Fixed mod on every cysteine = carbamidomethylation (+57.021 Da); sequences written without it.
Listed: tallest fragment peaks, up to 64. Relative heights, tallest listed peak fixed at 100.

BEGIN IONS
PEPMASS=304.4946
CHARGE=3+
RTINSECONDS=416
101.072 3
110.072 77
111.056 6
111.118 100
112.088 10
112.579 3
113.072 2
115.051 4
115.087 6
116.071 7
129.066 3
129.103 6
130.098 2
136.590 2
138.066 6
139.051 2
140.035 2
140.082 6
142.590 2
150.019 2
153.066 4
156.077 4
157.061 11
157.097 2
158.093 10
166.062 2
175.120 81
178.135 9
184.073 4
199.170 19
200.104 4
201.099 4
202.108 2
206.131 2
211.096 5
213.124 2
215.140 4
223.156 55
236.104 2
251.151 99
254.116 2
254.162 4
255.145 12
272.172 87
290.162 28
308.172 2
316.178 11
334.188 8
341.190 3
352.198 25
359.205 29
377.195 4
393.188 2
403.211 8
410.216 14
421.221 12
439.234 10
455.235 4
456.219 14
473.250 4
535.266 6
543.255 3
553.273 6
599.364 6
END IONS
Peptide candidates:
* HLTSNSPR: confident, 99%
PTMs: none
Formula: C37H62N14O13
Mass error: -0.1 ppm
Share of listed intensity explained: 65%
Cleavages seen: 6 of 7
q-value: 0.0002
Measured neutral mass: 910.462 Da
Marked peaks: 175.120 is y1, 272.172 is y2, 136.590 is y2^2+, 359.205 is y3, 473.250 is y4, 251.151 is b2, 352.198 is b3, 439.234 is b4, 553.273 is b5, 158.093 is y1-NH3, 254.162 is y2-H2O, 255.145 is y2-NH3, 341.190 is y3-H2O, 455.235 is y4-H2O, 456.219 is y4-NH3, 543.255 is y5-NH3, 334.188 is b3-H2O, 421.221 is b4-H2O, 535.266 is b5-H2O, 223.156 is a2, 215.140 is int(LT), 110.072 is Imm-H, 112.088 is Imm-R-NH3

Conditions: The sample analysed here came from Homo sapiens. The enzyme used for digestion was trypsin. Run on Orbitrap Fusion Lumos, fragmented with HCD.